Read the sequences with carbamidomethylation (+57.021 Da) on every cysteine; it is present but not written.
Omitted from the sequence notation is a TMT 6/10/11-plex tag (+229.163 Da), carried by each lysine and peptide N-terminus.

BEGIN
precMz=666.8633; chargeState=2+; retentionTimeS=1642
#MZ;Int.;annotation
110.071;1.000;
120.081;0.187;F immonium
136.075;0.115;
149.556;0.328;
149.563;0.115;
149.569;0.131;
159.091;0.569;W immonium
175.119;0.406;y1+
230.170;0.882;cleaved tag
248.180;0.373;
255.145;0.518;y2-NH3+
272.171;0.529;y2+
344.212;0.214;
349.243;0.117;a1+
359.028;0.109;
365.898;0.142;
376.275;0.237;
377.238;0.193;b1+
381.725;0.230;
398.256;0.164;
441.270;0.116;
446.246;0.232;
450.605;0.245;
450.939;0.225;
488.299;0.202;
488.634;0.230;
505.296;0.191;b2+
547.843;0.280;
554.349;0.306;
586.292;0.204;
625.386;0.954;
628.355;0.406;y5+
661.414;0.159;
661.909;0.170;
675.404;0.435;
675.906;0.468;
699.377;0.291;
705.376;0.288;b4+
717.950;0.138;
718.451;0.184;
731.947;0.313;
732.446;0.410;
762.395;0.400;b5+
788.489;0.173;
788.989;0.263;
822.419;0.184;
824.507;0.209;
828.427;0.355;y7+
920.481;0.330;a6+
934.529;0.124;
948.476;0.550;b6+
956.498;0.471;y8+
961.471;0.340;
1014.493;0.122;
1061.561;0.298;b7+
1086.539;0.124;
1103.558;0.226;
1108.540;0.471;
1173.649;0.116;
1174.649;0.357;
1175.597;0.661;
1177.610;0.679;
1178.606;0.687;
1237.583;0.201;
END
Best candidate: FQAEGWLPR
Est. probability: 99%
Modified residues: only the fixed ones | Theoretical neutral mass: 1331.7189 Da | Mass error: -5.1 ppm | Share of listed intensity explained: 33% | Backbone bonds with an ion: 7 of 8 | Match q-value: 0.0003 | Protein's organism: Chaetomium thermophilum | Neutral mass: 1331.712 Da

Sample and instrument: Biological source: Thermochaetoides thermophila. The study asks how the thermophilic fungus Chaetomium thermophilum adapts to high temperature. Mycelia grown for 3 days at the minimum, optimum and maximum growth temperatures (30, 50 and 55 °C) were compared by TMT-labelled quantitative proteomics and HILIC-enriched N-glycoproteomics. Sample conditions: strain: CGMCC 3.17990; material: mycelium; medium: CCM medium; time: 3 days growth; temperature: 30, 50 and 55 °C mixed in one TMT set; fraction: 17. The proteins had been digested by trypsin. Instrument: Q Exactive Plus (fragmentation by HCD).